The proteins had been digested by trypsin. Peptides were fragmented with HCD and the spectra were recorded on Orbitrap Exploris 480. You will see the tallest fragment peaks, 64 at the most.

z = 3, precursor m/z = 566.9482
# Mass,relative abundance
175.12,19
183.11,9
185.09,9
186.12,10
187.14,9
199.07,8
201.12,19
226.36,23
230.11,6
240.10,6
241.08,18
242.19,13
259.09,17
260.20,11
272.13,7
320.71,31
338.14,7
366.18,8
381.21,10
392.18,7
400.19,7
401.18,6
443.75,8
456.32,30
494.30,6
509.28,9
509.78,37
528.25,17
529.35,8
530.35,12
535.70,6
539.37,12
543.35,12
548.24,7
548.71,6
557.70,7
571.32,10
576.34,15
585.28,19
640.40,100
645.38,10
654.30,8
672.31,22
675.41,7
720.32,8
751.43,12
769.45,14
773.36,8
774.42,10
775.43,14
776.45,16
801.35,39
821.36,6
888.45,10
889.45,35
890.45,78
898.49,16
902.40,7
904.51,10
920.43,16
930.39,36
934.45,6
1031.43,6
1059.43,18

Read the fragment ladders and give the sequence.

Since the precursor at m/z 566.9482 has charge 3+, its neutral mass is 1697.823 Da.

y series (read from the C-terminus; start 19.018, water plus a proton):
y2 260.20: +241.18 = maybe K + L/I; order not shown
y4 456.32: +196.12 = maybe P + V; order not shown
y5 543.35: +87.03 = S
y6 640.40: +97.05 = P
y7 769.45: +129.05 = E
y8 898.49: +129.04 = E
What is left from the last y ion to MH+: 800.34 = residues left unassigned

From the N-terminus, the b series, with one proton (1.007) as its origin:
b2 272.13: +271.12 = maybe D + R; order not shown
b3 400.19: +128.06 = Q
b4 528.25: +128.06 = Q
b5 585.28: +57.03 = G
b6 672.31: +87.03 = S
b7 801.35: +129.04 = E
b8 930.39: +129.04 = E
b9 1059.43: +129.04 = E

Putting the steps together: {271.12}QQGSEEEPS{196.12}{241.18}. This is not a full sequence.

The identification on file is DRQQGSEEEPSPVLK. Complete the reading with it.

The gap of 271.12 is DR, calculated 271.128.
The gap of 196.12 is PV, calculated 196.121.
The gap of 241.18 is LK, calculated 241.179.
Total: 1697.822 Da calculated, 1697.823 Da from the precursor.

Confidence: confident, 99%
Labelled peaks: 260.20 y2 +LK | 456.32 y4 +PV | 543.35 y5 +S | 640.40 y6 +P | 320.71 y6²⁺ | 769.45 y7 +E | 898.49 y8 +E | 272.13 b2 +DR | 400.19 b3 +Q | 528.25 b4 +Q | 585.28 b5 +G | 672.31 b6 +S | 801.35 b7 +E | 401.18 b7²⁺ | 930.39 b8 +E | 1059.43 b9 +E | 720.32 b13²⁺ | 242.19 y2-H2O | 751.43 y7-H2O | 654.30 b6-H2O | 392.18 b7-H2O²⁺ | 773.36 a7 | 902.40 a8 | 1031.43 a9 | 185.09 int(PS) | 241.08 int(EE-H2O) | 259.09 int(EE) | 381.21 int(PSPV)